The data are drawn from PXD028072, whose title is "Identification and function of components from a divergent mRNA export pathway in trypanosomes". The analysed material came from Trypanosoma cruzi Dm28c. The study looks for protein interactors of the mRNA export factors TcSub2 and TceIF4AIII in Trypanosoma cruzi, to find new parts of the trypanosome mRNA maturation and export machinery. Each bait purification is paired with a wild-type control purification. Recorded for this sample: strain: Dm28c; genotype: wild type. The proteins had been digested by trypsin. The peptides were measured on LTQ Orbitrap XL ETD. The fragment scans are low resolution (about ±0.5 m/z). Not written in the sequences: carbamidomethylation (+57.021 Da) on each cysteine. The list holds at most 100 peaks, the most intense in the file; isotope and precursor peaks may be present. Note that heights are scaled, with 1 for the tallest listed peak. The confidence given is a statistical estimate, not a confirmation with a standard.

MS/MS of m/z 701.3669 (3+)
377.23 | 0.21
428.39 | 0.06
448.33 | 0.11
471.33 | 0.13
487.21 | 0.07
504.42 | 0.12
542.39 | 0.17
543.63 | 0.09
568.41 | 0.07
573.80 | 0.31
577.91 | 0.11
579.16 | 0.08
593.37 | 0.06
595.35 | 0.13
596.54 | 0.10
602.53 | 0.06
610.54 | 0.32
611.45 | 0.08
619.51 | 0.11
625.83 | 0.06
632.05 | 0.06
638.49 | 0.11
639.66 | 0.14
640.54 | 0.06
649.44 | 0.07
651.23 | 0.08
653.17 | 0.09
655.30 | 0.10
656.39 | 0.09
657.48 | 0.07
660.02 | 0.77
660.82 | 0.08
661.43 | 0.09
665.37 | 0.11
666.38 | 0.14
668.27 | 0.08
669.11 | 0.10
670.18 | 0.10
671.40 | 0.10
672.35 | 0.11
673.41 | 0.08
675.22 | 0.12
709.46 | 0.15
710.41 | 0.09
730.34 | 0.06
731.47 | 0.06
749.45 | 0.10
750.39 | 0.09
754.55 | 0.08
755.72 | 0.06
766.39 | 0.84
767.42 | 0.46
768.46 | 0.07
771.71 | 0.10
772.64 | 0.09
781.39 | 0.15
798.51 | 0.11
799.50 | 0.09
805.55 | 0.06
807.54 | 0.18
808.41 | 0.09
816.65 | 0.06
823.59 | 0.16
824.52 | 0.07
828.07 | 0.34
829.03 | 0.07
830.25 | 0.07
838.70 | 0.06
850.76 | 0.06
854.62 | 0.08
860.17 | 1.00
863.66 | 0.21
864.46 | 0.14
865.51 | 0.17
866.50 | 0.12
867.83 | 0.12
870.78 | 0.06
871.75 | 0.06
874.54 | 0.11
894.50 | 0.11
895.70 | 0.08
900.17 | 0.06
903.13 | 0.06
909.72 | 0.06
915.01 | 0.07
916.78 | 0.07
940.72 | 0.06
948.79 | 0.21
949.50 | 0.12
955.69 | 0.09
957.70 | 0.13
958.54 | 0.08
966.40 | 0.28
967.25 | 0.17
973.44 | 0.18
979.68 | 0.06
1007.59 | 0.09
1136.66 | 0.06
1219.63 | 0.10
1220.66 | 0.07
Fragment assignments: 377.23: y3; 448.33: y4; 595.35: y5; 709.46: y6; 766.39: y7; 865.51: y8; 781.39: y15^2; 816.65: y16^2; 471.33: b5; 542.39: b6; 823.59: b9; 894.50: b10; 1007.59: b11; 504.42: b11^2; 1136.66: b12; 619.51: b13^2; 669.11: b14^2; 754.55: b16^2; 828.07: b17^2; 863.66: b18^2; 749.45: y7-17; 949.50: y9-17; 805.55: b9-18; 610.54: b13-18^2; 660.02: b14-18^2; 966.40: y9 or y19^2; 767.42: y7 13C; 824.52: b9 13C; 866.50: y8 13C; 895.70: b10 13C
Plausible peptides: {"AVDGQAPAIALETVGNFATTR": "very high, 99%"}
Intensity explained: 44% | Cleavages seen: 12 of 20 | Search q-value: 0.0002 | Source protein: U3 small nucleolar ribonucleo protein MPP10 (TCDM_03035, V5BUN6) | Species: Trypanosoma cruzi | Measured neutral mass: 2101.079 Da | Order not fixed by the main ion series: A1-Q5, P7-I9, T19-R21